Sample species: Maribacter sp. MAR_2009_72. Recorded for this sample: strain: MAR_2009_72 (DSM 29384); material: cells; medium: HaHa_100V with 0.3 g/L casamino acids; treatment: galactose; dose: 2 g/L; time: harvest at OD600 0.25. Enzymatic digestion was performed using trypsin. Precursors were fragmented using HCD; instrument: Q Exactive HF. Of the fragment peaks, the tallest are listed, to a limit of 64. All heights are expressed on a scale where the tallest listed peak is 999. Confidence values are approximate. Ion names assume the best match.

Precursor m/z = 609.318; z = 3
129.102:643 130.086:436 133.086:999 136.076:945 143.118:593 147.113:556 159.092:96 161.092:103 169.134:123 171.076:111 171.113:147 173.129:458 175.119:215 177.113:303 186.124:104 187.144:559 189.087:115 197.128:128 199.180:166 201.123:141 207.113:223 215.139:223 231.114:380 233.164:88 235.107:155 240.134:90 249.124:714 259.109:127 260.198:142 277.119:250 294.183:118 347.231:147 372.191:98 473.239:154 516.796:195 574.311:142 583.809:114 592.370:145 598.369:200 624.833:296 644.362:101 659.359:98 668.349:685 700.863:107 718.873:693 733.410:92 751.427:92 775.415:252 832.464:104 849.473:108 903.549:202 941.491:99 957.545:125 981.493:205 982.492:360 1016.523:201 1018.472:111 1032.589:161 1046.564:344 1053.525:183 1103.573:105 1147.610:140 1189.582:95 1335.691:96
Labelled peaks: y1 +K (147.113) | y2 +L (260.198) | y3 +S (347.231) | y8 (903.549) | y9 +E (1032.589) | y9++ (516.796) | y10 +D (1147.610) | y10++ (574.311) | y11++ +T (624.833) | y12 +S (1335.691) | y12++ (668.349) | y13++ +T (718.873) | y14++ +L (775.415) | b2 +EF (277.119) | y1-H2O (129.102) | y1-NH3 (130.086) | y4-NH3++ (215.139) | b2-H2O (259.109) | b3-H2O (372.191) | b4-H2O (473.239) | a2 (249.124)
Possible peptides:
* EFLTSTDEGFRPVSLK [near certain, 99%]
Elemental formula: C82H128N20O27 | Monoisotopic mass: 1824.9258 Da | Order not shown by the fragments: E1-F2, G9-V13